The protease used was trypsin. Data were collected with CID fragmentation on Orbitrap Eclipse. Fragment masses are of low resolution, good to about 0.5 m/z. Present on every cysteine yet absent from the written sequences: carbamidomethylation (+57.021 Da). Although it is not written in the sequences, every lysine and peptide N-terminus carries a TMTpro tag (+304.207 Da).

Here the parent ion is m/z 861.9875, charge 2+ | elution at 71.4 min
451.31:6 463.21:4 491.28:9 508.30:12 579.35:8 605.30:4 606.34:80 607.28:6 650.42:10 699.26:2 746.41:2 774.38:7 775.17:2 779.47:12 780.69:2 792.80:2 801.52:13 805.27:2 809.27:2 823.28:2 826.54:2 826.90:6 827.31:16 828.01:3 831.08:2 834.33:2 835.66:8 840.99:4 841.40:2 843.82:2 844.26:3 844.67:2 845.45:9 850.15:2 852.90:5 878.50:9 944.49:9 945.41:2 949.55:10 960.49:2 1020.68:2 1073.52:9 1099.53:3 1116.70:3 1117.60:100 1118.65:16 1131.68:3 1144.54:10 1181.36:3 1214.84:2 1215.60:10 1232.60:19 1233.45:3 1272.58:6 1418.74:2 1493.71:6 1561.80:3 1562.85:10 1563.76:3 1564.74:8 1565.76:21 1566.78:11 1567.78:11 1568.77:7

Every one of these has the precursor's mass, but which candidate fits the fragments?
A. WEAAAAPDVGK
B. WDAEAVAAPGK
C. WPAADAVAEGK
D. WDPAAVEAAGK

D, which is WDPAAVEAAGK.

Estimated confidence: high, 99%
Interpreted peaks: 451.31 y1, 508.30 y2, 579.35 y3, 650.42 y4, 779.47 y5, 878.50 y6, 949.55 y7, 1117.60 y9, 1232.60 y10, 491.28 b1, 606.34 b2, 774.38 b4, 845.45 b5, 944.49 b6, 1073.52 b7, 1144.54 b8, 1215.60 b9, 1272.58 b10, 1099.53 y9-18, 827.31 b5-18, 463.21 a1, 746.41 a4, 852.90 prec-18^2, 607.28 b2 M+1, 945.41 b6 M+1, 1118.65 y9 M+1, 1233.45 y10 M+1